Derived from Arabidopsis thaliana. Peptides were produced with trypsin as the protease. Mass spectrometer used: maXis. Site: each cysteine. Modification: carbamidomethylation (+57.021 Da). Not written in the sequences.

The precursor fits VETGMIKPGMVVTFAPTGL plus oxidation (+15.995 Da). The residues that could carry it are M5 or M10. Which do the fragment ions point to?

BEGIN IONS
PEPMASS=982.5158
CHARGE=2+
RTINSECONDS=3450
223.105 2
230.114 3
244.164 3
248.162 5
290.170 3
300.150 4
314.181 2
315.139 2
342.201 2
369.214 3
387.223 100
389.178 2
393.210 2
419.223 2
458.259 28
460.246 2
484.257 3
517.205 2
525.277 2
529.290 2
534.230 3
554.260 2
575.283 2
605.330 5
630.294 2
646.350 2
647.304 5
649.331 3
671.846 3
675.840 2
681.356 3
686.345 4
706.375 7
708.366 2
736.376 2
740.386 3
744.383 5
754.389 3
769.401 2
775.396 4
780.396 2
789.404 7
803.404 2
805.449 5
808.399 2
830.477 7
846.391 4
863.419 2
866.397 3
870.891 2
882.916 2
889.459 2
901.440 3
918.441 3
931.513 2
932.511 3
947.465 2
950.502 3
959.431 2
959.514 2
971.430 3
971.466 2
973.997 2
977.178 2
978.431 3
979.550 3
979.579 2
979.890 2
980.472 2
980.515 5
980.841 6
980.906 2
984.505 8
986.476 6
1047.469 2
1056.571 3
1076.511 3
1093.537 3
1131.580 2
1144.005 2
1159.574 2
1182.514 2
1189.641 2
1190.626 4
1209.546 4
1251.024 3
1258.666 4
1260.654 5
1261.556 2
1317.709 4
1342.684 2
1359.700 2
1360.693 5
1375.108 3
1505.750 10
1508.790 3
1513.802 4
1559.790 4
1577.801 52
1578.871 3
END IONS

The modification lies on M5, hence VETGM(+15.99)IKPGMVVTFAPTGL. Putting the modification on M5 matches b6 at 647.304, b7 at 775.396 and y13 at 1317.709; putting it on M10 does not.

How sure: 99%
Peak assignments:
290.170  y3
387.223  y4
458.259  y5
605.330  y6
706.375  y7
805.449  y8
1189.641  y12
1317.709  y13
534.230  b5
647.304  b6
775.396  b7
1159.574  b11
1258.666  b12
1359.700  b13
1577.801  b15
789.404  b15^2
369.214  y4-H2O
1342.684  b13-NH3
671.846  b13-NH3^2
1513.802  b15-CH4SO
1559.790  b15-H2O
780.396  b15-H2O^2
1131.580  a11
973.997  precursor-NH3^2
484.257  PGMVV internal